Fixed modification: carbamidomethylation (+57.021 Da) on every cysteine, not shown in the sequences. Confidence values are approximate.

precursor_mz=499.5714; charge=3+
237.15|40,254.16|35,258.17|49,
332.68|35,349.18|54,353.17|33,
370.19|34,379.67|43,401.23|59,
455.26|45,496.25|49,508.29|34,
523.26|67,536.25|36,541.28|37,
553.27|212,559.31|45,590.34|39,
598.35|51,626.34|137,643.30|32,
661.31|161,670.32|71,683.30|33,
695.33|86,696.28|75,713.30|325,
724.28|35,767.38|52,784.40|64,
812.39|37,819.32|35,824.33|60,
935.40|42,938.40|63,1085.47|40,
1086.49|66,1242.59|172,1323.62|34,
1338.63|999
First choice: GTPRFPQCGFSSR 0.99
PTMs: only the fixed ones
Formula: C64H97N21O19S
Mass error: -4.4 ppm
Bonds covered: 7 of 12
Neutral mass: 1495.692 Da
Order taken from the database: G1-T2, P3-R4, P6-Q7, S11-R13
Peak labels:
1338.63  y11+
713.30  y6+
553.27  y5+
661.31  y11-NH3++
626.34  int(PRFPQ)
696.28  y6-NH3+
784.40  b7+
938.40  y8+
824.33  y7-NH3+
401.23  int(PRF)
349.18  y3+
767.38  b7-NH3+
496.25  y4+
559.31  b5+
1085.47  y9+
541.28  b5-H2O+
536.25  y5-NH3+
254.16  int(PR)

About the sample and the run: The protease used was trypsin. The experiment used timsTOF Pro as its mass spectrometer.